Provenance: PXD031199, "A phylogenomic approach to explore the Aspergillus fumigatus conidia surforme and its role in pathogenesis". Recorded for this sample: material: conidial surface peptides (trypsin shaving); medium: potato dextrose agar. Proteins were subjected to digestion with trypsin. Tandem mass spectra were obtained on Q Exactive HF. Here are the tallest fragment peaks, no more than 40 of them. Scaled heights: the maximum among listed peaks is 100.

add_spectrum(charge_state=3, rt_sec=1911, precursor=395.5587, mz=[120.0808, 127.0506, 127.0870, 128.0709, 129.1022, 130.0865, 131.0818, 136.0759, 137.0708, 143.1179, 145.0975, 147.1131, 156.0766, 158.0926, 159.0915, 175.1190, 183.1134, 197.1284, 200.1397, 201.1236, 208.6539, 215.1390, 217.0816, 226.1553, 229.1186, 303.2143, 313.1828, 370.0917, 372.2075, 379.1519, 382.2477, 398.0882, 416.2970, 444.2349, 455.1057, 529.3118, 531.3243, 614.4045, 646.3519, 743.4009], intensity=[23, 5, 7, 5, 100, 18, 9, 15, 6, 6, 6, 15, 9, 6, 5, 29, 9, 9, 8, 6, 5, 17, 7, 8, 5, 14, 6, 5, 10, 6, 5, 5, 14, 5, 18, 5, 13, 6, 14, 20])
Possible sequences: {"AKELPDDLKR": 0.99}
Modifications: none | Calculated mass: 1183.6561 Da | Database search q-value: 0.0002 | Observed mass: 1183.654 Da | Residues the ladder does not order: A1-K2, E3-L4
Assigned peaks: 175.1190 is y1; 743.4009 is y6; 646.3519 is y5; 416.2970 is y3; 303.2143 is y2; 531.3243 is y4; 372.2075 is y6^2+; 183.1134 is b2-17; 200.1397 is b2; 158.0926 is y1-17; 208.6539 is y3^2+